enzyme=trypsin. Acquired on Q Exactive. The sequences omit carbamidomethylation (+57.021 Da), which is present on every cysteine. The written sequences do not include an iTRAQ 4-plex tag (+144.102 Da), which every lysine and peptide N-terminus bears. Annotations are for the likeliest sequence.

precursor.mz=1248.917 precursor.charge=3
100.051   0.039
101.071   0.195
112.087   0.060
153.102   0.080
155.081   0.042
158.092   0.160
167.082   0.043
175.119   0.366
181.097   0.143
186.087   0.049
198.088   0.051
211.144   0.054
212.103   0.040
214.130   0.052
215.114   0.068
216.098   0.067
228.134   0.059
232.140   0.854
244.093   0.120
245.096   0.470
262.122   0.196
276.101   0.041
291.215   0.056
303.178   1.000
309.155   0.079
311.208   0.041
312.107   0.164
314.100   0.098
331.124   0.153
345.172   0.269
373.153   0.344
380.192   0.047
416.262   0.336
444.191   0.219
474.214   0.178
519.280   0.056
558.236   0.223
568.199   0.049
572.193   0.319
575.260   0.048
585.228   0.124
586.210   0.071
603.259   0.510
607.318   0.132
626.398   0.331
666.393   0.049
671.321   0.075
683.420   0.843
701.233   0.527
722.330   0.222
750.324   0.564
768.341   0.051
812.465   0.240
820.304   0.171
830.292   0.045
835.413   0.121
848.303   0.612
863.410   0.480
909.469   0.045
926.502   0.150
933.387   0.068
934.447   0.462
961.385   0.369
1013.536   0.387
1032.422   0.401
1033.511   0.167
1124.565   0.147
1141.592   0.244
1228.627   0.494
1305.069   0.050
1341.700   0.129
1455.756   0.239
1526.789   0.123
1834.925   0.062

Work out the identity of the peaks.
175.12: y1 +R; 232.14: y2 +G; 303.18: y3 +A; 416.26: y4 +L; 626.40: y6 +PL; 683.42: y7 +G; 812.47: y8 +E; 926.50: y9 +N; 1013.54: y10 +S; 1141.59: y11 +Q; 1228.63: y12 +S; 1341.70: y13 +L; 1455.76: y14 +N; 1526.79: y15 +A; 312.11: b1 +S[+79.9663]; 572.19: b3 +ME; 701.23: b4 +E; 848.30: b5 +F; 961.39: b6 +L; 1032.42: b7 +A; 158.09: y1-NH3; 214.13: y2-H2O; 215.11: y2-NH3; 666.39: y7-NH3; 1124.57: y11-NH3; 345.17: b2-H3PO4; 474.21: b3-H3PO4; 603.26: b4-H3PO4; 750.32: b5-H3PO4; 830.29: b5-H2O; 863.41: b6-H3PO4; 934.45: b7-H3PO4; 1033.51: b8-H3PO4; 820.30: a5; 933.39: a6; 155.08: internal GP; 186.09: internal QG; 198.09: internal SQ-H2O; 211.14: internal LP; 216.10: internal SQ; 228.13: internal VQ; 244.09: internal QD; 245.10: internal PM[+15.9949]; 276.10: internal M[+15.9949]Q; 331.12: internal SQD; 373.15: internal PM[+15.9949]Q; 444.19: internal PM[+15.9949]QA; 558.24: internal PM[+15.9949]QAN; 671.32: internal PM[+15.9949]QANL; 101.07: immonium Q; 112.09: immonium R-NH3

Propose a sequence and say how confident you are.
S[+79.9663]MEEFLAVQGSSQDLPM[+15.9949]QANLSQSNEGPLLAGR (prob. 99%)

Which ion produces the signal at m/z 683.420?
The peak at m/z 683.420 is the ion y7, which here means the last 7 residues (GPLLAGR), charge 1+.